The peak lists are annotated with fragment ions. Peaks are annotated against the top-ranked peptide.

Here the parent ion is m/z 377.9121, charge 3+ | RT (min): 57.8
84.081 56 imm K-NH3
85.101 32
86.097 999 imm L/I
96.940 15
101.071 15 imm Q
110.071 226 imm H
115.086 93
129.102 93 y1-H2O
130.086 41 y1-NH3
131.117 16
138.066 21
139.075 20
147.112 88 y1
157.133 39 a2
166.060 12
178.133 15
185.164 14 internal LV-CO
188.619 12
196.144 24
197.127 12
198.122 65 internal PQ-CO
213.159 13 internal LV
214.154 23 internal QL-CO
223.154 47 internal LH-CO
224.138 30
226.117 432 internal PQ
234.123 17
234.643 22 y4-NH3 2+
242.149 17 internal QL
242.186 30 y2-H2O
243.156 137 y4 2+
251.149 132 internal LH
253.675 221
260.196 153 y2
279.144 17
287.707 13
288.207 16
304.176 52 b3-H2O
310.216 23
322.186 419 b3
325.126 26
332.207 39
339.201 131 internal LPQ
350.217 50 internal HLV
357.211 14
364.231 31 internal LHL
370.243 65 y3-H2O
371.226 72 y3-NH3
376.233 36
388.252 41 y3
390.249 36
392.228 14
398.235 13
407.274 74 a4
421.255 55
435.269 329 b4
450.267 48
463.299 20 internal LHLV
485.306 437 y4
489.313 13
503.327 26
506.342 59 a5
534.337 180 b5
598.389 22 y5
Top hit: ALHLVLPQLK
Assignment confidence: 99%
Modified residues: none
Mass error: -2.7 ppm
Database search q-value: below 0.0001
Protein match: Glyceraldehyde-3-phosphate dehydrogenase (gapA, A0A0K2G8Y1)
Species: Nitrospira moscoviensis
Order taken from the database: A1-H3

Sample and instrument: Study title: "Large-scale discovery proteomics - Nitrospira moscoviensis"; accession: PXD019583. Source organism: Nitrospira moscoviensis. Sample conditions: run type: fraction series; strain: M-1; genome: NZ_CP011801.1; material: cells; medium: NOB mineral salts medium with nitrite; setting: membrane bioreactor, steady state; extract: soluble protein fraction, high pH reversed-phase fractionated; fraction: high pH fraction 8. Peptides were produced with trypsin as the protease. Source instrument: Q Exactive.